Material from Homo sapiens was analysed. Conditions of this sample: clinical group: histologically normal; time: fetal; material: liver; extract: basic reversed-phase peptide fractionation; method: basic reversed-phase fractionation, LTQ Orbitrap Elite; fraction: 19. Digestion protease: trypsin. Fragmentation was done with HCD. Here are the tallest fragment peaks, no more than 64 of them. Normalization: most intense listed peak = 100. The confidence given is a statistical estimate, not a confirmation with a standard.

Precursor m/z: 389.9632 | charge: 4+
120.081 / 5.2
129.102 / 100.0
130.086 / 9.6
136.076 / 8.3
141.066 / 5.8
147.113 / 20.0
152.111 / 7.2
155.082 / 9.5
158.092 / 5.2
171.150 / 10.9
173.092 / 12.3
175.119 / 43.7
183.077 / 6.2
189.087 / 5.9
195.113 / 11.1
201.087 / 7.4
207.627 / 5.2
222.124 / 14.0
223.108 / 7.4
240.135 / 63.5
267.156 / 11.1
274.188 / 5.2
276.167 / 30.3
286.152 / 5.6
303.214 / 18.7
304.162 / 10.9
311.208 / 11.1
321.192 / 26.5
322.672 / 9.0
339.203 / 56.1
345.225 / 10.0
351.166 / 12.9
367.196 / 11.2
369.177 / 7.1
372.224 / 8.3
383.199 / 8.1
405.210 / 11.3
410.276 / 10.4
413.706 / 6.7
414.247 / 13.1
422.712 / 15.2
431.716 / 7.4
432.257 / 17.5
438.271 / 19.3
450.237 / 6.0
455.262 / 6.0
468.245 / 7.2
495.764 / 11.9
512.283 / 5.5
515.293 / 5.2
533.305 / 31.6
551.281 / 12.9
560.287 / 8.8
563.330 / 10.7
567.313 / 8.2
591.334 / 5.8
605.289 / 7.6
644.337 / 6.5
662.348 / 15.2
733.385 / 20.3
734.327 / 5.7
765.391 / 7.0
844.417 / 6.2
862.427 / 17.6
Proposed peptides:
1) (pyro)-QKVVEKEAETERK [0.99]
Calculated mass: 1555.8206 Da
Mass error: +2.0 ppm
Share of listed intensity explained: 69%
Backbone bonds with an ion: 11 of 12
Residues the ladder does not order: Q1-K2
Identified fragments: y1-H2O = 129.10, y1-NH3 = 130.09, y1 = 147.11, y2++ = 152.11, int EA-CO = 173.09, int EA-H2O = 183.08, int EA = 201.09, y3-H2O++ = 207.63, b2-H2O = 222.12, b2-NH3 = 223.11, b2 = 240.14, y4++ = 267.16, int ER = 286.15, y2 = 303.21, a3 = 311.21, b3-H2O = 321.19, y5-H2O++ = 322.67, b3 = 339.20, y6++ = 367.20, a4 = 410.28, y3-H2O = 414.25, y7-H2O++ = 422.71, y7++ = 431.72, y3 = 432.26, b4 = 438.27, y8++ = 495.76, y4-H2O = 515.29, y4 = 533.31, y9-H2O++ = 551.28, y9++ = 560.29, b5 = 567.31, y5-H2O = 644.34, y5 = 662.35, y6 = 733.39, y7-H2O = 844.42, y7 = 862.43